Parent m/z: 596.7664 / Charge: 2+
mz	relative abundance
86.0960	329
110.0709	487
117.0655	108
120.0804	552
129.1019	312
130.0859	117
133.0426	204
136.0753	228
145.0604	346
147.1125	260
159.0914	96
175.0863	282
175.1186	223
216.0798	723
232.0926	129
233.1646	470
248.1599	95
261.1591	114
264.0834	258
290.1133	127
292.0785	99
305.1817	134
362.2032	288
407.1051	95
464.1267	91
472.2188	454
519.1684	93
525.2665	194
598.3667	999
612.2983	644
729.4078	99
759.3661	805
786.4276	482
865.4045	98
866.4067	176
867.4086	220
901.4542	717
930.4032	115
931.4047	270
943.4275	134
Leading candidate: C(cam)MDGMPVNIR
ID confidence: very strong, 99%
Modified residues: carbamidomethylation on C1; Precursor error: -1.4 ppm; Share of listed intensity explained: 31%; Bond coverage: 5 of 9; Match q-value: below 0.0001; Observed mass: 1191.518 Da; Stretches of unproven order: C1-M2, P6-I9
Identified fragments: [(86.0960, "imm. L/I"), (133.0426, "a1"), (175.1186, "y1"), (264.0834, "a2"), (292.0785, "b2"), (407.1051, "b3"), (464.1267, "b4"), (598.3667, "y5"), (729.4078, "y6"), (786.4276, "y7"), (901.4542, "y8")]

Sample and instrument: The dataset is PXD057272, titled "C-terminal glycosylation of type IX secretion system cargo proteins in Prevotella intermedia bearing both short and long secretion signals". This one is from Prevotella intermedia ATCC 25611 = DSM 20706. The sample: strain: ATCC 25611; medium: brain-heart infusion and tryptic soy broth with hemin, vitamin K and cysteine; time: 24 h growth. Digested with trypsin. Note that the instrument was Orbitrap Fusion Lumos.